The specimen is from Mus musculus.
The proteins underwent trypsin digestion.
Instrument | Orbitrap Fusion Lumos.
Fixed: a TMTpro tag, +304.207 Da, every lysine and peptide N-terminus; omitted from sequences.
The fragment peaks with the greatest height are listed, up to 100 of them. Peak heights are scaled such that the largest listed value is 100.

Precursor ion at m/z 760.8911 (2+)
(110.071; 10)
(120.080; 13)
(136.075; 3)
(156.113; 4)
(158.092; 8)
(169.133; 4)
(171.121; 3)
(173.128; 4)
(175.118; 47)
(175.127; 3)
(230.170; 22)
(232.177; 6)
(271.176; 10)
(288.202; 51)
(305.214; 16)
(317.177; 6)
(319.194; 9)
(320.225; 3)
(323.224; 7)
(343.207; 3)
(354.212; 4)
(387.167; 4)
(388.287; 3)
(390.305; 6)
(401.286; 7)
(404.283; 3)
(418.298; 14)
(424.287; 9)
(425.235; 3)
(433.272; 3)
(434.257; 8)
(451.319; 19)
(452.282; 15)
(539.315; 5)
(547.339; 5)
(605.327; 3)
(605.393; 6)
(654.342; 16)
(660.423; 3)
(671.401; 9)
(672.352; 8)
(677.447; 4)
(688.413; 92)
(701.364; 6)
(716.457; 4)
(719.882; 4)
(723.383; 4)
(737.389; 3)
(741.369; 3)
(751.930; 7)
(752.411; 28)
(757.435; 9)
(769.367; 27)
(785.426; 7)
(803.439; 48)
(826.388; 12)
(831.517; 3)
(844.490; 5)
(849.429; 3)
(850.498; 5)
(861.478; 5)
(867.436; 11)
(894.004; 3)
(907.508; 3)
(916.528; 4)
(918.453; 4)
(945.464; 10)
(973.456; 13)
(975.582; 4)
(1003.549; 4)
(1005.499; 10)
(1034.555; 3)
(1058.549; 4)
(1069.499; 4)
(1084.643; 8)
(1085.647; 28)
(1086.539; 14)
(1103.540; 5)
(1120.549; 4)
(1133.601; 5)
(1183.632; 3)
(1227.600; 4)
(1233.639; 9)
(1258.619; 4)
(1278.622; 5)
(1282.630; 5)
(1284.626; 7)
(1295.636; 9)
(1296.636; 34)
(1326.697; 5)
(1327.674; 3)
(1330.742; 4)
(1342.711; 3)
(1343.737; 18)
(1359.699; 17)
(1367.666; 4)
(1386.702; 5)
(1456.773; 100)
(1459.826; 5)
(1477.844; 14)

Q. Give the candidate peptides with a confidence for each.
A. FSDN[Deamidated]GFLM[Oxidation]IR, probability 99%

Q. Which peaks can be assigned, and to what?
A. 175.118 [y1], 288.202 [y2], 752.411 [y6], 867.436 [y7], 1069.499 [y9], 452.282 [b1], 539.315 [b2], 654.342 [b3], 769.367 [b4], 826.388 [b5], 973.456 [b6], 1086.539 [b7], 158.092 [y1-NH3], 271.176 [y2-NH3], 688.413 [y6-CH4SO], 803.439 [y7-CH4SO], 1005.499 [y9-CH4SO], 424.287 [a1], 741.369 [a4], 945.464 [a6], 1058.549 [a7], 120.080 [immonium F], 305.214 [cleaved tag]

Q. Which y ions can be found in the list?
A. y1, y2, y6, y7 and y9.